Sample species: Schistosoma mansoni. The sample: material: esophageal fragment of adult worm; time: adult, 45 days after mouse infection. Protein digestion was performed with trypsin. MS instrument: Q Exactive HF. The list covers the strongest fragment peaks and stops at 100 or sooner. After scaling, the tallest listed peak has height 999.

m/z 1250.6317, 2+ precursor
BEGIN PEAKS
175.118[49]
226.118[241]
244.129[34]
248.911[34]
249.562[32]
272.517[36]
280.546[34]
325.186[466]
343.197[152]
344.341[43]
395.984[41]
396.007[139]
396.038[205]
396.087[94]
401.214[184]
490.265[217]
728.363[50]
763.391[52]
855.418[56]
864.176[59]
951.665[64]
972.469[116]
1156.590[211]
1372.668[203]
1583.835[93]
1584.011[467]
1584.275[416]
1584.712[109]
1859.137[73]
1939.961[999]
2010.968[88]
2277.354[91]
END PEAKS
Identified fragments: 175.118 y1 +R; 401.214 y3 +PE; 972.469 y9; 1156.590 y11 +AL; 1372.668 y13 +SE; 1939.961 y18; 244.129 b2 +(+57.02)-VS; 343.197 b3 +V; 490.265 b4 +F; 226.118 b2-18; 325.186 b3-18
Assignment: (+57.02)-VSVFAPVELESEALAETAAQPER
How sure: toss-up
Other possibilities: none in contention